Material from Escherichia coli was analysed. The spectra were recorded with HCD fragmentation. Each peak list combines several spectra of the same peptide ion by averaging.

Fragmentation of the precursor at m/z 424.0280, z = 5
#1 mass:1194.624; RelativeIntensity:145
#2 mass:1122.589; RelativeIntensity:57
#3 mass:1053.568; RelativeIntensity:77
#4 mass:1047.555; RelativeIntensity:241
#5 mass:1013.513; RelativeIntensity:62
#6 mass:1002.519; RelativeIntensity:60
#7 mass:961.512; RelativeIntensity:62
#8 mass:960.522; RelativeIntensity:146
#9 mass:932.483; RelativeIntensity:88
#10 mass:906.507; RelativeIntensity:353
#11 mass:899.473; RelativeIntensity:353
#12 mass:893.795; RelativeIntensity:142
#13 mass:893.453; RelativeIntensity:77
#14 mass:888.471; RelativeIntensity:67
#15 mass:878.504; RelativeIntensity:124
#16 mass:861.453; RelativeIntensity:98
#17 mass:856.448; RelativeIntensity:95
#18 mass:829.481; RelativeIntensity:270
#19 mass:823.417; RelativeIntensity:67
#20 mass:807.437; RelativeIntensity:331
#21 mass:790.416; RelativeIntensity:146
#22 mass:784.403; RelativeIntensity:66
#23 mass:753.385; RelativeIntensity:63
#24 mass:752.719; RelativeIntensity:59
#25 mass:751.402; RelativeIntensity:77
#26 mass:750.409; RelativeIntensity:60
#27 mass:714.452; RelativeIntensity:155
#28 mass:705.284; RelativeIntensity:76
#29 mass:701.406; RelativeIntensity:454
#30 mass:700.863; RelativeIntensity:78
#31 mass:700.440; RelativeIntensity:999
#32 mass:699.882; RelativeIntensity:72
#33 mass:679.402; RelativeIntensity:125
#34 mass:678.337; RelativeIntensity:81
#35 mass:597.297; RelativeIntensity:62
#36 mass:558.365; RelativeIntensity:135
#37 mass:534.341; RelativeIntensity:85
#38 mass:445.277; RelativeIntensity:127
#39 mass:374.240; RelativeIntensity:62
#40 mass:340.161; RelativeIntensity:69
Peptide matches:
- HVLIATDGVFSM(ox)DGVIANLK (high, 99%)
Molecular formula: C94H154N24O29S; Calculated monoisotopic mass: 2115.1034 Da; Share of listed intensity explained: 32%; Organism: Escherichia coli; Order not fixed by the main ion series: H1-A5, T6-D7, S11-M12, G14-V15, N18-K20
Explained peaks: 374.240 (y3), 445.277 (y4), 534.341 (b5), 558.365 (y5), 597.297 (y11-NH3 2+), 714.452 (y7), 750.409 (b7), 807.437 (b8), 829.481 (y8), 878.504 (a9), 906.507 (b9), 1053.568 (b10), 1122.589 (b11-H2O)